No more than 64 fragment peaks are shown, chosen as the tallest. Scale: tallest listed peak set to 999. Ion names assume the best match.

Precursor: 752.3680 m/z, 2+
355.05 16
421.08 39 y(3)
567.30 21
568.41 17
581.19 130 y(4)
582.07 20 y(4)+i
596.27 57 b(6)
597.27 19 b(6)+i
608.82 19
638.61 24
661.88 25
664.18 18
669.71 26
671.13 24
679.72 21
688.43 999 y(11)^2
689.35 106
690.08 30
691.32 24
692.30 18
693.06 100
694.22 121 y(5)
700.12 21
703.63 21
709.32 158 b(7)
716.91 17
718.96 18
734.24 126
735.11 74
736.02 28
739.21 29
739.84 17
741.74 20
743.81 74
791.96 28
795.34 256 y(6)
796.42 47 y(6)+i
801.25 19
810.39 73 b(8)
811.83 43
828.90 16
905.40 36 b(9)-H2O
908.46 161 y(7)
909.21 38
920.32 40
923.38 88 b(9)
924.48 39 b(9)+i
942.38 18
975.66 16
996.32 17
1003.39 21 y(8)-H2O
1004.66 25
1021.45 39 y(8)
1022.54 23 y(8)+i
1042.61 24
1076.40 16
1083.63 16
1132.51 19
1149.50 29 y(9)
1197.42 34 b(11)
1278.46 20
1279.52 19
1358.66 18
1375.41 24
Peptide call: GAPEQIITLC(+57.02)NC(+57.02)K 99%
Modified residues: carbamidomethylation on C10 and carbamidomethylation on C12
Elemental formula: C62H106N18O21S2
Share of listed intensity explained: 64%
Bond coverage: 9 of 12
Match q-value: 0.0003
Neutral mass: 1502.721 Da
Order not shown by the fragments: G1-A2, P3-E4, C12-K13

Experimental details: Protease used: trypsin. The method of fragmentation was CID. Fragment tolerance: 0.5 m/z.